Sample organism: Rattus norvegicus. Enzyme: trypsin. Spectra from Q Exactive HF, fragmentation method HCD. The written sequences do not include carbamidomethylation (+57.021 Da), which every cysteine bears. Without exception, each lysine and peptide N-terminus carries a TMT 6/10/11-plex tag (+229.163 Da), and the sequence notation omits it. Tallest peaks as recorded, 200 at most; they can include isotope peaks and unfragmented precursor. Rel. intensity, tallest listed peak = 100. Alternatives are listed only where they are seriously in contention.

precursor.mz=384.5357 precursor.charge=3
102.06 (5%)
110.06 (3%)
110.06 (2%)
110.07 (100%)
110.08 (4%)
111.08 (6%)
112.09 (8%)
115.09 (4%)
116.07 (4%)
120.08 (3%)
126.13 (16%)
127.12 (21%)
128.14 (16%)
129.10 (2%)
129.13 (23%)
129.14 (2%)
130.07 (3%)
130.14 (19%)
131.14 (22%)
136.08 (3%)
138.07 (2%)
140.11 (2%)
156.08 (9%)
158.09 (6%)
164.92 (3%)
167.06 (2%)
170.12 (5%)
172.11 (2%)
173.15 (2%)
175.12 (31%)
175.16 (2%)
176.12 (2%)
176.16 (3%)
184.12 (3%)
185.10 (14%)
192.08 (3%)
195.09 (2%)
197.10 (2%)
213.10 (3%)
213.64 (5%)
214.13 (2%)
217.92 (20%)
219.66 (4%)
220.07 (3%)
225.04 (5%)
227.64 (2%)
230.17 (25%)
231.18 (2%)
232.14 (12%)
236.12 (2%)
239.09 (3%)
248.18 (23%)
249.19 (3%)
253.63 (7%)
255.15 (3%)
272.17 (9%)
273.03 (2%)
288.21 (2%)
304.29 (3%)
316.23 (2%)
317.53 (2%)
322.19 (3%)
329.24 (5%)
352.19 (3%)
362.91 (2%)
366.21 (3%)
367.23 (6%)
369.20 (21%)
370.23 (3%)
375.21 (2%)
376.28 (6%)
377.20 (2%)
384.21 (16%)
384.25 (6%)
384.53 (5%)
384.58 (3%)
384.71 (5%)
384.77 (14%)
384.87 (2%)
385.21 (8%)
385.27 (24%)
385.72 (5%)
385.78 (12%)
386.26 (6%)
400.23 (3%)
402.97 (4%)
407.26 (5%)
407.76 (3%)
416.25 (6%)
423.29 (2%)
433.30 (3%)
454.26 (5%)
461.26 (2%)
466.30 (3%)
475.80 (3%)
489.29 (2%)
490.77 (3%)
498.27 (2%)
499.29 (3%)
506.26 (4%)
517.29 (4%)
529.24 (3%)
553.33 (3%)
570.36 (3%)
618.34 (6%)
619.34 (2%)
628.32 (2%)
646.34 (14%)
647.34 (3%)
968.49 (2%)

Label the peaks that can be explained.
175.12 y1 +R; 232.14 y2 +G; 369.20 y3 +H; 185.10 y3 2+; 506.26 y4 +H; 253.63 y4 2+; 416.25 b1 +W; 517.29 b2 +T; 646.34 b3 +E; 158.09 y1-NH3; 214.13 y2-H2O; 499.29 b2-H2O; 628.32 b3-H2O; 618.34 a3; 384.53 parent 3+; 195.09 int. HG; 102.06 imm E; 110.07 imm H; 112.09 imm R-NH3; 230.17 whole tag; 126.13 tag reporter; 127.12 tag reporter; 128.14 tag reporter; 129.13 tag reporter; 129.14 tag reporter; 130.14 tag reporter; 131.14 tag reporter; 111.08 imm H isotope; 176.12 y1 isotope; 231.18 whole tag isotope; 619.34 a3 isotope; 647.34 b3 isotope

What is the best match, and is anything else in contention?
WTEHHGR - 0.99

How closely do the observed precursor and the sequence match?
The mass error is +1.6 ppm, as the calculated m/z is 384.5351.

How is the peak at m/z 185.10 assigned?
The peak at m/z 185.10 comes from y3 2+, that is, the last 3 residues (HGR), charge 2+.

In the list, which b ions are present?
b1, b2 and b3.